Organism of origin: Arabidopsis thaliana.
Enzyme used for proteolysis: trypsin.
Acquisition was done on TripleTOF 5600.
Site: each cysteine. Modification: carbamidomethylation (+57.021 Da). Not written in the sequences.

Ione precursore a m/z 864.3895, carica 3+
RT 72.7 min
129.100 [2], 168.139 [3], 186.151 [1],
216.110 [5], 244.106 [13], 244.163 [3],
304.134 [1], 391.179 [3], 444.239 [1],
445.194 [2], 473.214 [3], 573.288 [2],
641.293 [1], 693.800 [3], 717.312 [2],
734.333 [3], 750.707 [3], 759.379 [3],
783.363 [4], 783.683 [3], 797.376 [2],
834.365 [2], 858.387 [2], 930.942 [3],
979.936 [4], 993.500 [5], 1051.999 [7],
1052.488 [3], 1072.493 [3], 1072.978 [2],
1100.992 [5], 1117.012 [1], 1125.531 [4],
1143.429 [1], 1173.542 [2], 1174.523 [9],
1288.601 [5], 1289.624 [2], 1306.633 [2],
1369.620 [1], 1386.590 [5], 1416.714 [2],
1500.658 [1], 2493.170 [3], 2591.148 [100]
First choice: GWFGGGATDEVKPES[Phospho]PHSVEEAPK
Posterior probability: 0.99
Molecular formula: C111H164N29O41P
Precursor error: +3.5 ppm
Intensity explained: 80%
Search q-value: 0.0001
Measured neutral mass: 2590.147 Da
Identified fragments:
| m/z | ion |
|---|---|
| 244.163 | y2 |
| 444.239 | y4 |
| 573.288 | y5 |
| 759.379 | y7 |
| 993.500 | y9 |
| 1386.590 | y12 |
| 693.800 | y12 2+ |
| 979.936 | y17 2+ |
| 1072.493 | y20 2+ |
| 1100.992 | y21 2+ |
| 1174.523 | y22 2+ |
| 244.106 | b2 |
| 391.179 | b3 |
| 734.333 | b8 |
| 1288.601 | y12-H3PO4 |
| 1416.714 | y13-H3PO4 |
| 930.942 | y17-H3PO4 2+ |
| 1051.999 | y21-H3PO4 2+ |
| 1500.658 | b15-H3PO4 |
| 1125.531 | b22-H3PO4 2+ |
| 216.110 | a2 |
| 858.387 | p-H2O 3+ |
| 2591.148 | p |
| 445.194 | int TDEV |